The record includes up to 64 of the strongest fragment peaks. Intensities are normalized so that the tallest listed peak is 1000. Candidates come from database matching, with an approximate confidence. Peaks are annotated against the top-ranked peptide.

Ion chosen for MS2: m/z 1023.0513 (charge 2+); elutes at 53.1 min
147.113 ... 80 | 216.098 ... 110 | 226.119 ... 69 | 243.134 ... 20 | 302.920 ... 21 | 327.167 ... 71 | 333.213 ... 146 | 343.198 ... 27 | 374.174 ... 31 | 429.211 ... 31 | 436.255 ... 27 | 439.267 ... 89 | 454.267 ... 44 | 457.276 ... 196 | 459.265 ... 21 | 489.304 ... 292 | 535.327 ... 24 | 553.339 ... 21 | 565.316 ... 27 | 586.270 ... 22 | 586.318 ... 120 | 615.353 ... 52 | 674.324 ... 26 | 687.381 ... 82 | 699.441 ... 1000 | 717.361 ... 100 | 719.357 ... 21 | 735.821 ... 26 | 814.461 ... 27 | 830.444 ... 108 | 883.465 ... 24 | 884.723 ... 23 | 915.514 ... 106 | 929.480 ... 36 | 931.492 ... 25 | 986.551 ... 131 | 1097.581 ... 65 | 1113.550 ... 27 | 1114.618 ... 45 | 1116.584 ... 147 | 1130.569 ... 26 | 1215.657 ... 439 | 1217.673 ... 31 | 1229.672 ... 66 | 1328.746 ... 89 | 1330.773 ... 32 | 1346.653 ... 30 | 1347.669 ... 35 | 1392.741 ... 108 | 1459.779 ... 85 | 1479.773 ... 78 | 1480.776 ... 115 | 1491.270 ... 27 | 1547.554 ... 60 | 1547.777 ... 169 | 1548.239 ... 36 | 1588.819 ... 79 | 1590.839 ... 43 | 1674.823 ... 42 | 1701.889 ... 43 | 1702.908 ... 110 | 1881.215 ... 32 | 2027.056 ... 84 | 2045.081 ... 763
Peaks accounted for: 147.113 y1; 333.213 y3; 489.304 y5; 699.441 y7; 814.461 y8; 915.514 y9; 986.551 y10; 1114.618 y11; 1215.657 y12; 1328.746 y13; 1459.779 y14; 1588.819 y15; 216.098 b2; 457.276 b4; 586.318 b5; 717.361 b6; 830.444 b7; 931.492 b8; 1346.653 b12; 1097.581 y11-NH3; 327.167 b3-NH3; 439.267 b4-H2O; 1113.550 b10-NH3; 2045.081 parent; 243.134 internal LE; 343.198 internal ITQ; 374.174 internal LEM; 454.267 internal PIGVS
Call: TNKLEMITQATDPIGVSVK
Match probability: 99%
Mods: none
Intensity explained: 70%
Bond coverage: 13 of 18
Protein: SpoIIE family protein phosphatase (FUT82_07455, A0A0B7GYD6)
Position in protein: 451-469
Precursor neutral mass: 2044.088 Da

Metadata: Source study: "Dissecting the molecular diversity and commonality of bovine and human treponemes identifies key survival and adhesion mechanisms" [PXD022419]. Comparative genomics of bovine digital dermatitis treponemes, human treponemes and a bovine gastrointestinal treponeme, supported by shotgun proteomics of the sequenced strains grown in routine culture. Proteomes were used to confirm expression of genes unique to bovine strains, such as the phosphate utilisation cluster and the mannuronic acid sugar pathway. Recorded for this sample: organism: Treponema phagedenis; material: cell pellet. Proteolysis: trypsin. For these measurements the instrument was Q Exactive.